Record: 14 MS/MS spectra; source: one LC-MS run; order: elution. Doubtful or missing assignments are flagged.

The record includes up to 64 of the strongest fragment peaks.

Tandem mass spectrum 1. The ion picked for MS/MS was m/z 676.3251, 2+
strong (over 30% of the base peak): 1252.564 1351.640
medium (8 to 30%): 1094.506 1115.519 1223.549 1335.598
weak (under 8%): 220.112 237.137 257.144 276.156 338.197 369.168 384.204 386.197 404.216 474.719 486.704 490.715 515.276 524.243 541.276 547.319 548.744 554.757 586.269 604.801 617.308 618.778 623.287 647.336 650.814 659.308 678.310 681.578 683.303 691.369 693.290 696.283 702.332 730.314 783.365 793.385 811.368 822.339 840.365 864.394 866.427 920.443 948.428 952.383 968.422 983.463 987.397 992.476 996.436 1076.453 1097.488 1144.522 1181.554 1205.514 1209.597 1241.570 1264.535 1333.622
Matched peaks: none
Interpretation: not identified
Observed mass: 1350.636 Da

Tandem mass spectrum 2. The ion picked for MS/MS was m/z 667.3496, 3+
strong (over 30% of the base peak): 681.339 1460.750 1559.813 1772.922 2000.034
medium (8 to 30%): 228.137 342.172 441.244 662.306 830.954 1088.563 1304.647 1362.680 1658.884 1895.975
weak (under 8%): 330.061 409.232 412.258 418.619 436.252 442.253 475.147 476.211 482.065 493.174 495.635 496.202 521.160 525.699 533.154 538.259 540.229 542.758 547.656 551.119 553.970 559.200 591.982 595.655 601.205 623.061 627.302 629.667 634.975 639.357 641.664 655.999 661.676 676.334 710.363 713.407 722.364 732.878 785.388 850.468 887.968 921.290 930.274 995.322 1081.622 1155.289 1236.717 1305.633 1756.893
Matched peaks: y6 (713.407), y7 (850.468), y9 (1088.563), y11 (1304.647), y12 2+ (681.339), y13 (1460.750), y14 (1559.813), y15 (1658.884), y16 (1772.922), b2 (228.137), b3 (342.172), b4 (441.244), y5-NH3 (639.357), y13-NH3 2+ (722.364), precursor-NH3 3+ (661.676), int. NVVV (412.258)
Interpretation: NLNVVVGSEHTHGAQK(cam)PR [65%]
Observed mass: 1999.027 Da

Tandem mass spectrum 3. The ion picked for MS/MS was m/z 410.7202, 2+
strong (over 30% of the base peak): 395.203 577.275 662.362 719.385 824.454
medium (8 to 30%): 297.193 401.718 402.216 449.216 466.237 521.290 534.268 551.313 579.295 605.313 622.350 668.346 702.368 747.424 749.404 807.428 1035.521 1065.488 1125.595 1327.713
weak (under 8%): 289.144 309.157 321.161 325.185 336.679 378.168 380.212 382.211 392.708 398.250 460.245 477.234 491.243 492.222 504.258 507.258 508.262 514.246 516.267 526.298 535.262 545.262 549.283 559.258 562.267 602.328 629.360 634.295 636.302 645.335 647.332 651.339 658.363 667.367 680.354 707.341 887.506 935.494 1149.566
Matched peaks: y3 (395.203), y4 (466.237), y5 (549.283), y6 (662.362), y7 (719.385), y2-NH3 (321.161), y4-NH3 (449.216), y6-NH3 (645.335), precursor-H2O 2+ (401.718), int. GIT(-h2o)A (325.185)
Interpretation: TGIT(-h2o)AGYR [90%]
Monoisotopic mass: 819.4239 Da
Share of listed intensity explained: 33%
Observed mass: 819.426 Da

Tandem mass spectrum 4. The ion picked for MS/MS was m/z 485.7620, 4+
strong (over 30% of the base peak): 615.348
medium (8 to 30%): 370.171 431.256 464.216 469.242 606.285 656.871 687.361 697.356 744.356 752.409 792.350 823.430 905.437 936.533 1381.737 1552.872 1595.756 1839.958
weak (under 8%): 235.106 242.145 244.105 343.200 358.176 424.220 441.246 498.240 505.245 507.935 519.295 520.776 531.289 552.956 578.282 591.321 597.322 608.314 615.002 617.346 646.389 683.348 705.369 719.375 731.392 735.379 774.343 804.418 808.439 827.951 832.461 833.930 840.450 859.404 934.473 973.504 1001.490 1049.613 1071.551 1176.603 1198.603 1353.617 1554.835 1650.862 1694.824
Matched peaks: y4 (431.256), y6 (615.348), y7 (752.409), y8 (823.430), y9 (936.533), y10 (1049.613), y16 2+ (827.951), b8 (744.356), y3-NH3 (343.200), y7-NH3 (735.379), int. GGKD (358.176), int. PSAN (370.171), int. PSANV (469.242)
Interpretation: VGETGGKDFIIAHPSANVK [99%]
Monoisotopic mass: 1939.0163 Da
Share of listed intensity explained: 39%
Observed mass: 1939.019 Da

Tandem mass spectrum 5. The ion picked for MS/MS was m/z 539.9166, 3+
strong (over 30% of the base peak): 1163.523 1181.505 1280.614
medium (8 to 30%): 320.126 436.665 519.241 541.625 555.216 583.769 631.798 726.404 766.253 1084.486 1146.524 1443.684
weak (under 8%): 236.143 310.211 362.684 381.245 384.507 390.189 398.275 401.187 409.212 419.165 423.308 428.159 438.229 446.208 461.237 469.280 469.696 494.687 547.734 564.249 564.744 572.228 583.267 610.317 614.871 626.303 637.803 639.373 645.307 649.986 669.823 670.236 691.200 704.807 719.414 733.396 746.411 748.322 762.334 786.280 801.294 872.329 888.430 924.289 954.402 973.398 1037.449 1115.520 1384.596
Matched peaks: y5 (572.228), y7 (801.294), y8 (872.329), y8 2+ (436.665), y10 (1084.486), y12 (1280.614), y13 (1443.684), b7 (746.411), y6-NH3 (670.236), y8-NH3 2+ (428.159), y11-H2O (1163.523), y12-H2O 2+ (631.798), b3-H2O (320.126), b11-H2O (1115.520), int. VPL (310.211), int. PLVAND (610.317)
Interpretation: SSYVPLVANDSAENK plus an aluminium ion in place of three protons (+23.958 Da), site not determined [40%]
Observed mass: 1616.728 Da

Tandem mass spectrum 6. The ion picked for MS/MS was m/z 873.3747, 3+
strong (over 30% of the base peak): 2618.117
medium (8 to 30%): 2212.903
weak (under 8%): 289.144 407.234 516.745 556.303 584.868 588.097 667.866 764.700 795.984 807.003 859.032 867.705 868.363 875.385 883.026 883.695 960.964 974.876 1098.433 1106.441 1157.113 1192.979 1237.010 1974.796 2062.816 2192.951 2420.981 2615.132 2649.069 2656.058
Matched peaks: y3 (407.234), y17 (2062.816), b5 (556.303), b19 2+ (1106.441), y16-NH3 2+ (974.876), precursor-NH3 3+ (867.705), precursor (2618.117)
Interpretation: VVNDKPDFEC(cam)MVEGHTDDVPYK, carrying an aluminium ion in place of three protons (+23.958 Da) at an undetermined site [25%]
Observed mass: 2617.102 Da

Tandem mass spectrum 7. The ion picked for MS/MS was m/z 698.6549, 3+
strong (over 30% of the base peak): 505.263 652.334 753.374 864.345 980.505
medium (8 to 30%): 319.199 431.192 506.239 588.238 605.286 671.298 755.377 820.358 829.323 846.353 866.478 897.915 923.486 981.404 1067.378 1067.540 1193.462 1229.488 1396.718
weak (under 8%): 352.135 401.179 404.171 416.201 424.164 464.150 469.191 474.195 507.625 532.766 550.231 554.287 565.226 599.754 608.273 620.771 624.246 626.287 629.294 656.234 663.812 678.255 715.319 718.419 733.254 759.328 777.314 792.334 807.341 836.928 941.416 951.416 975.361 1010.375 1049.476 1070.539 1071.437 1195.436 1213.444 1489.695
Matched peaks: y3 (319.199), y5 (505.263), y6 (652.334), y7 (753.374), y8 (866.478), y9 (923.486), y10 (980.505), y11 (1067.540), y15 (1489.695), y18 2+ (897.915), b4 (401.179), b8 (777.314), b9 (864.345), b6-NH3 (588.238), b9-H2O (846.353), b10-NH3 (1010.375)
Interpretation: NANTGFN(deam)GSYSGGITFGETAK [95%]
Monoisotopic mass: 2092.9338 Da
Share of listed intensity explained: 52%
Observed mass: 2092.943 Da

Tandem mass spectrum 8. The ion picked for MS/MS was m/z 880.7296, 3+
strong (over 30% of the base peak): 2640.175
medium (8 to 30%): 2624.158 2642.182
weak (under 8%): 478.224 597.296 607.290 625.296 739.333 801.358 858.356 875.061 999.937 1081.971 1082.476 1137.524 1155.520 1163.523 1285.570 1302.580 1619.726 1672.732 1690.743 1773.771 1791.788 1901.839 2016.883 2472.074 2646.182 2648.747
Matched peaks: none
Interpretation: no reliable match
Observed mass: 2639.167 Da

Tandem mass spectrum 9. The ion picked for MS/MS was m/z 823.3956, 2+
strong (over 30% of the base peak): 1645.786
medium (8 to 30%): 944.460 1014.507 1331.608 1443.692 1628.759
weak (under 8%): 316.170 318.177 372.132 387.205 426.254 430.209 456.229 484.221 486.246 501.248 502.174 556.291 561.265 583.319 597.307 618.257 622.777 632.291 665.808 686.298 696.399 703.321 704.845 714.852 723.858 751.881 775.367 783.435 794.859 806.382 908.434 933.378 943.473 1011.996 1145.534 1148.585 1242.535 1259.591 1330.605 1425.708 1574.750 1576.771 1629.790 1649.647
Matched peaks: y4 (583.319), y5 (696.399), y6 (783.435), y7 (943.473), y8 (1014.507), y9 (1145.534), y10 (1259.591), y11 (1330.605), y11 2+ (665.808), y12 (1443.692), y13 (1574.750), b3 (316.170), b4 (387.205), b5 (501.248), b6 (632.291), b7 (703.321), y12-H2O (1425.708), b5-NH3 (484.221), b7-NH3 (686.298), b9-NH3 (933.378), precursor (1645.786), int. MLAN (430.209)
Interpretation: AMLANMAC(cam)SLIEH(cam)K [60%]; else AMLANMAC(cam)SLIE(cam)HK [5%]; else AMLANMAC(cam)SLIEHK(cam) [5%]
Localization is not certain.
Observed mass: 1644.777 Da

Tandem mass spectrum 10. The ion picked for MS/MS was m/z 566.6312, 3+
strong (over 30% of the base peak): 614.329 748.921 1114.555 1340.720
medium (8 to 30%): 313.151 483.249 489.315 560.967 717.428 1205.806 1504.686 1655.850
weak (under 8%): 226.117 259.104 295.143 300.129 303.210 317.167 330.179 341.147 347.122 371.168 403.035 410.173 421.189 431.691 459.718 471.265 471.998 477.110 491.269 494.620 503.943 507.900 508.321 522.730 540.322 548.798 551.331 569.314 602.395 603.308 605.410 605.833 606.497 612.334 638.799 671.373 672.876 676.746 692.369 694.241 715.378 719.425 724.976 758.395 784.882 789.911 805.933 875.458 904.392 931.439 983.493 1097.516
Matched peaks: y2 (303.210), y4 (489.315), y5 (602.395), y6 (717.428), y9 (1114.555), y10 2+ (614.329), y11 (1340.720), y13 2+ (748.921), y14 2+ (805.933), b3 (259.104), b5 (471.265), y9-NH3 (1097.516), b4-NH3 (341.147), precursor-NH3 3+ (560.967)
Interpretation: SNGVILD(-h2o)NWDLSVKR [85%]
Monoisotopic mass: 1696.8897 Da
Share of listed intensity explained: 58%
Observed mass: 1696.872 Da

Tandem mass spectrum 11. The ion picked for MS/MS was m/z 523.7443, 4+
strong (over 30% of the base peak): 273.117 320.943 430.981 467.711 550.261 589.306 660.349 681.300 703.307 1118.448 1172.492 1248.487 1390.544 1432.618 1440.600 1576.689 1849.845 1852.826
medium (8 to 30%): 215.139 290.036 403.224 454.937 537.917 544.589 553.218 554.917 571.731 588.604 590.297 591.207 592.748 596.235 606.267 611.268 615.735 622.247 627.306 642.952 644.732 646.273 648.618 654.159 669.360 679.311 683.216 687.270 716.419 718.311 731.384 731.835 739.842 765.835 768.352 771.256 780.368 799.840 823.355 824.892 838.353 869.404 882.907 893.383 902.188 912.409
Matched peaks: y3 (403.224), y4 (589.306), y5 (660.349), y6 (731.384), y11 2+ (669.360), y16 (1849.845), b12 2+ (681.300), b13 (1432.618), y2-NH3 (273.117), b10-NH3 2+ (571.731), b16-NH3 2+ (893.383), a2 (215.139)
Interpretation: LESDASNKYLAMAAWLDR with a potassium ion in place of a proton (+37.956 Da) (unlocalised) [40%]
Observed mass: 2090.948 Da

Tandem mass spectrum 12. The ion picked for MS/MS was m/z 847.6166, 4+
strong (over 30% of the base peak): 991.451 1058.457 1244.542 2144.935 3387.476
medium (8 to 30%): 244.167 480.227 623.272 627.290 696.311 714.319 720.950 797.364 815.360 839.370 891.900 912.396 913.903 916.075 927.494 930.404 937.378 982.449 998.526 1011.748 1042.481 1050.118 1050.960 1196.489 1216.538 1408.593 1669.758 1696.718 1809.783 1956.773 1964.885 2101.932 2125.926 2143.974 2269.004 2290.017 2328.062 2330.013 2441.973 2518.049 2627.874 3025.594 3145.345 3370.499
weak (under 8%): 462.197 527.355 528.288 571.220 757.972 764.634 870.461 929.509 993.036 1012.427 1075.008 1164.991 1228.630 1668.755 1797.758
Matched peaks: y2 (244.167), y5 (527.355), y8 (870.461), y9 (927.494), y10 (998.526), y21 (2143.974), y22 (2330.013), b5 (480.227), b6 (627.290), b7 (714.319), b8 (815.360), b9 (930.404), b10 (1058.457), b11 (1244.542), b24 (2518.049), y20-NH3 2+ (982.449), y21-H2O (2125.926), b7-H2O (696.311), b8-H2O (797.364), b9-H2O (912.396), a11 (1216.538), precursor (3387.476)
Interpretation: HGGDIFSTDQWYGVGTGLTNETAGNNDLGIPK + an iron(III) ion in place of three protons (+52.911 Da) (site open) [40%]
Observed mass: 3386.437 Da

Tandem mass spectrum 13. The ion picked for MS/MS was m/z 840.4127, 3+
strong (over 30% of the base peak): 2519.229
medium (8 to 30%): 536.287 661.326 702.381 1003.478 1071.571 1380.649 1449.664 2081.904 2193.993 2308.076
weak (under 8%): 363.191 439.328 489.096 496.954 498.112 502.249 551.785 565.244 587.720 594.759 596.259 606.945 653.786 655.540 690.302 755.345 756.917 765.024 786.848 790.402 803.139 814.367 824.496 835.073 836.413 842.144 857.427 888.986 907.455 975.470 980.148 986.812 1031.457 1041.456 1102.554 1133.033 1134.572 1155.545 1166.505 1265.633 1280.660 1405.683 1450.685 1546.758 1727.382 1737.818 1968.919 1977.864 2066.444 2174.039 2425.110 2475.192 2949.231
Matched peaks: y8 (790.402), y11 (1071.571), y11 2+ (536.287), y16 2+ (756.917), y22 (2193.993), b4 (439.328), b20-H2O (1968.919), precursor (2519.229)
Interpretation: VLLLDDNGNVTLGAPAIEGASVEAK and an iron(III) ion in place of three protons (+52.911 Da), position not fixed by the fragments [40%]
Observed mass: 2518.216 Da

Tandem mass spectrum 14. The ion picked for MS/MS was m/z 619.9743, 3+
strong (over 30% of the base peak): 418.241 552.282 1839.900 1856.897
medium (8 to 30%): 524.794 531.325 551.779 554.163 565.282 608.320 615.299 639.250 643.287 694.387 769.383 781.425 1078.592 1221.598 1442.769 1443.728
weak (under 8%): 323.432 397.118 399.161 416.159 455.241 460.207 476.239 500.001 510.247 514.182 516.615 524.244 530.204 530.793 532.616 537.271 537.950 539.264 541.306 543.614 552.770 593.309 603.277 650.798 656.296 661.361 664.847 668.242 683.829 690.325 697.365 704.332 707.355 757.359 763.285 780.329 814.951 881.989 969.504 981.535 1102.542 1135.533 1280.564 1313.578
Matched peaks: none
Interpretation: unassigned
Observed mass: 1856.901 Da

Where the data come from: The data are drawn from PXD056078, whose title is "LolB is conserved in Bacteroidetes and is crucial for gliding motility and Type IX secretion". The sample derives from Flavobacterium johnsoniae. Proteolytic enzyme: trypsin. Acquisition was done on timsTOF Pro.